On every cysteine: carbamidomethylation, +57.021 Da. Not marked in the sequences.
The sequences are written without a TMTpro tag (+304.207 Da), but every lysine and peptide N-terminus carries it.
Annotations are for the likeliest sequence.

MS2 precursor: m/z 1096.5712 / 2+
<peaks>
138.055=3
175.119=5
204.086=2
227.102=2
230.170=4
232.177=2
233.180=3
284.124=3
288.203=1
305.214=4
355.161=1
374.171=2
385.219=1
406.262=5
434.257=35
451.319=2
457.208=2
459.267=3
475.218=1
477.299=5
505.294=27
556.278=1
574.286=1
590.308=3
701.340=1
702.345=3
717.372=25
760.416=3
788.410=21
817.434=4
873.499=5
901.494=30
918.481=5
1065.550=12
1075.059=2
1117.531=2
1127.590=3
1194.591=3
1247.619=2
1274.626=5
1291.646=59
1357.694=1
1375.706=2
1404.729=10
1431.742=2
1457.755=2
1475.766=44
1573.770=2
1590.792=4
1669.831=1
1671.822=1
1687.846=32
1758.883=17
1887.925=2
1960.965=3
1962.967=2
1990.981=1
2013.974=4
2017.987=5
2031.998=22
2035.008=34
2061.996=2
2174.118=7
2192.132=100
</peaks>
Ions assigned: 2192.132 = precursor, 1291.646 = y11, 1475.766 = y13, 434.257 = b1, 1687.846 = y15, 901.494 = b6, 505.294 = b2, 717.372 = b4, 788.410 = b5, 1758.883 = y16, 1065.550 = y9, 1404.729 = y12, 406.262 = a1, 477.299 = a2, 873.499 = a6, 175.119 = y1, 1274.626 = y11-NH3, 918.481 = y8, 1590.792 = y14, 817.434 = y7, 305.214 = intact tag, 1194.591 = y10, 590.308 = y5, 284.124 = internal APD, 702.345 = internal PEFTVQ, 1127.590 = b8, 459.267 = y4, 760.416 = a5, 1887.925 = b15-NH3, 1573.770 = y14-NH3, 227.102 = internal PE, 1457.755 = y13-H2O, 374.171 = internal PEF, 1375.706 = b10, 475.218 = internal PEFT, 288.203 = y2, 385.219 = y3-NH3, 574.286 = internal PEFTV, 1669.831 = y15-H2O, 701.340 = y6-NH3, 355.161 = internal APDA, 1357.694 = b10-H2O
Peptide matches:
1. EAPDALPEFTVQMGNLR	almost certain
Mods: only the fixed ones; Elemental formula: C90[13C]7H155N23[15N]2O30S; Calculated monoisotopic mass: 2191.1268 Da; Precursor mass error: +0.5 ppm; Matched intensity: 82%; Bonds covered: 14 of 16; Organism: Rattus norvegicus; Residues the ladder does not order: V11-Q12, G14-N15

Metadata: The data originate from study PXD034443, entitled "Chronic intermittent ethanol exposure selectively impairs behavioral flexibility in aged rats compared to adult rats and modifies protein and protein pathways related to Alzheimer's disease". The sample is from Rattus norvegicus. Experimental condition: material: hippocampus; time: aged (70 weeks old at start); tmt mix: ethanol gavage and water gavage rats; fraction: 20. Peptides were generated by digestion with trypsin. Run on Q Exactive HF.